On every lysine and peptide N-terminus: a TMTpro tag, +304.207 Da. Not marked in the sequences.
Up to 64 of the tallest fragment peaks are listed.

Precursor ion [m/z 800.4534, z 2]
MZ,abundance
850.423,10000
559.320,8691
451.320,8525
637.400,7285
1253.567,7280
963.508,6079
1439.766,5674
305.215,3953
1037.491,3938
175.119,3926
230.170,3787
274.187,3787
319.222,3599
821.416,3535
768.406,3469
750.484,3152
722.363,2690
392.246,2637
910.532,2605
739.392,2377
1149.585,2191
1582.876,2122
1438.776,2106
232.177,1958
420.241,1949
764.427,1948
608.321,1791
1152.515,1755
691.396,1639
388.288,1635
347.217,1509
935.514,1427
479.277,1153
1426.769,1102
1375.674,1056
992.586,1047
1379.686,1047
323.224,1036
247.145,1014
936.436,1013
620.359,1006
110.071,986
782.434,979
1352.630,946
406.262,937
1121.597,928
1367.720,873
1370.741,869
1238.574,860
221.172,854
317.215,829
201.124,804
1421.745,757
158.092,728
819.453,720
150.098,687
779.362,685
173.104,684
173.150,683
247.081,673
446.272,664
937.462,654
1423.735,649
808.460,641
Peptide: SSENQIWK
Certainty: very high, 99%
Not ruled out: none
Modifications: only the fixed ones | Formula: C59[13C]14H116N14[15N]4O21 | Residues whose order the peaks leave open: none
Fragment ions: 305.215 = cleaved tag; 392.246 = b1; 451.320 = y1; 479.277 = b2; 608.321 = b3; 637.400 = y2; 722.363 = b4; 750.484 = y3; 850.423 = b5; 935.514 = a6; 963.508 = b6; 992.586 = y5; 1121.597 = a7; 1149.585 = b7

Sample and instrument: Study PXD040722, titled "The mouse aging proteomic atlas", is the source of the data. Organism: Mus musculus. Sample conditions: strain: C57BL/6J; genotype: wild type; mixed in run: ages 6, 15, 24 and 30 months. Cleavage enzyme: trypsin. The mass spectrometer was Orbitrap Fusion Lumos.